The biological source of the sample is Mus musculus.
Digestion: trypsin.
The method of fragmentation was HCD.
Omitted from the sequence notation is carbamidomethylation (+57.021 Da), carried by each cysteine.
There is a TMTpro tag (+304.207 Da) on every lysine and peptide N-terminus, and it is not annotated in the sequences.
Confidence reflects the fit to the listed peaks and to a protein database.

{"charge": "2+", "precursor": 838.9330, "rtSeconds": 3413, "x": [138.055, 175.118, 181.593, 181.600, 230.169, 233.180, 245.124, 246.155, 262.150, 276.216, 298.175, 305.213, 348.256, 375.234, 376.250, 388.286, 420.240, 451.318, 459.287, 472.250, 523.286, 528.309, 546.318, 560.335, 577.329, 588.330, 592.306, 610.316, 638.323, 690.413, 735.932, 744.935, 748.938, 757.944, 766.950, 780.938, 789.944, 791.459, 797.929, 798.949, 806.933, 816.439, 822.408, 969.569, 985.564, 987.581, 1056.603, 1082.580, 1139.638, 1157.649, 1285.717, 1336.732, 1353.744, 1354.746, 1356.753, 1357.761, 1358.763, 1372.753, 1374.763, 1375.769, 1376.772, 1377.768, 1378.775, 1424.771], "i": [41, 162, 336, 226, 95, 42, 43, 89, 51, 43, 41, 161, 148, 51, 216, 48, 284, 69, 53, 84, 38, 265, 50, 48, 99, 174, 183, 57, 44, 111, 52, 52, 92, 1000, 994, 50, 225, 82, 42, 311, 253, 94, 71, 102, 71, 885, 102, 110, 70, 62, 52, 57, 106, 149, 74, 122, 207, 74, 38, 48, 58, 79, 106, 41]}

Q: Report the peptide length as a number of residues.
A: Residues: 12.

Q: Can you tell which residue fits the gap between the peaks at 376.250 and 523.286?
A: The step is 147.036; methionine (M) with oxidation has residue mass 147.035 and matches it.

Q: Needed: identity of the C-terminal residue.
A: Arginine, i.e. R.

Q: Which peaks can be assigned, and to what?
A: 175.118: y1+, 262.150: y2+, 375.234: y3+, 577.329: y5+, 690.413: y6+, 791.459: y7+, 987.581: y9+, 376.250: b1+, 523.286: b2+, 245.124: y2-NH3+, 969.569: y9-H2O+, 1056.603: y10-H3PO4+, 459.287: b2-CH4SO+, 592.306: b3-H3PO4+, 822.408: b5-CH4SO+, 348.256: a1+, 789.944: parent-H3PO4++, 806.933: parent-CH4SO++, 298.175: internal-PVT, 305.213: tag ion

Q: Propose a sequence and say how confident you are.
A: AM[Oxidation]S[Phospho]PVTITTISR - secure

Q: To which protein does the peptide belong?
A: Filamin-A-interacting protein 1 (Filip1, Q9CS72), residues 977 to 988.

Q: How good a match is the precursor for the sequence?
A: Error in ppm: -1.6 (calculated m/z 838.9343).

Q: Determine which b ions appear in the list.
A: b1 and b2.

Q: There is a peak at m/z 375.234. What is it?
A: At m/z 375.234 the ion is y3+, which denotes the last 3 residues (ISR), charge 1+.